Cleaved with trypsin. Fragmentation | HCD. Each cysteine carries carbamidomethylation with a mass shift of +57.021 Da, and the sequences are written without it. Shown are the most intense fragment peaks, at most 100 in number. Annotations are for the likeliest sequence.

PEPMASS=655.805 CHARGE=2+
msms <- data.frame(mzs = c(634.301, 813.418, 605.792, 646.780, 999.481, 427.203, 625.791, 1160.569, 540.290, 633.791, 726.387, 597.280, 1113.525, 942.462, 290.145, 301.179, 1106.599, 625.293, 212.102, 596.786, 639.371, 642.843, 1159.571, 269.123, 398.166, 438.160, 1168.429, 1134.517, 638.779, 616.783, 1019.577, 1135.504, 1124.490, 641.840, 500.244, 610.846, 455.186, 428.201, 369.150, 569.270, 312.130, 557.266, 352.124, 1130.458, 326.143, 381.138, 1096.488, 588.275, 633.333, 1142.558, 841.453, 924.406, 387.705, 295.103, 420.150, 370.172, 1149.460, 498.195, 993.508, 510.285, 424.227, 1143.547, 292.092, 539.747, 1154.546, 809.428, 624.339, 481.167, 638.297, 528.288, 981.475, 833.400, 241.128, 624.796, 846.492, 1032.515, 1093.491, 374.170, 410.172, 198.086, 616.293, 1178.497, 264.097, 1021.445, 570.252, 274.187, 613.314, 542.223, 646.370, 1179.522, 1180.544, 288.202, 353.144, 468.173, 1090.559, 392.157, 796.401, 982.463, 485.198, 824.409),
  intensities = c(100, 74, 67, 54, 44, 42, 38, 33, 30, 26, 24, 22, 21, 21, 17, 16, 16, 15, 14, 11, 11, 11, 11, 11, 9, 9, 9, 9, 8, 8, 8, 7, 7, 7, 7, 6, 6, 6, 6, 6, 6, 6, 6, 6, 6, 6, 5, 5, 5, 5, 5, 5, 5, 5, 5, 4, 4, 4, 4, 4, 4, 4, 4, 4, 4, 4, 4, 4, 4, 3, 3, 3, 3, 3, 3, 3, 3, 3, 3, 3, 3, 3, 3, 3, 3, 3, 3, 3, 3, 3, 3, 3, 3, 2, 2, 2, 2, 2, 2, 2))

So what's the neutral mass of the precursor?
First m/z − 1.00728, then × 2: 1309.595 Da.

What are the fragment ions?
b2+: 198.086
internal-PN: 212.102
internal-PNG: 269.123
y2+: 290.145
b3-NH3+: 295.103
b3+: 312.130
b4-NH3+: 352.124
b4+: 369.150
internal-PNGE: 398.166
y3+: 427.203
b5-NH3+: 481.167
internal-PNGES: 485.198
b5+: 498.195
y9++: 500.244
y4+: 540.290
y10++: 557.266
y11-H2O++: 596.786
y11-NH3++: 597.280
y11++: 605.792
y6+: 726.387
y7+: 813.418
y8+: 942.462
y9-H2O+: 981.475
y9-NH3+: 982.463
y9+: 999.481
y10-NH3+: 1096.488
y10+: 1113.525

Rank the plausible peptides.
  (carb)-GPNGESSVIHDR 0.99

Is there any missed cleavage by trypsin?
Missed cleavages: none.

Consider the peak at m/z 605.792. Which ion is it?
The peak at m/z 605.792 comes from y11++, that is, the last 11 residues (PNGESSVIHDR), charge 2+.

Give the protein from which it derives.
Periplakin (PPL, O60437), residues 1702 to 1713.

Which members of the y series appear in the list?
y2, y3, y4, y6, y7, y8, y9, y10 and y11.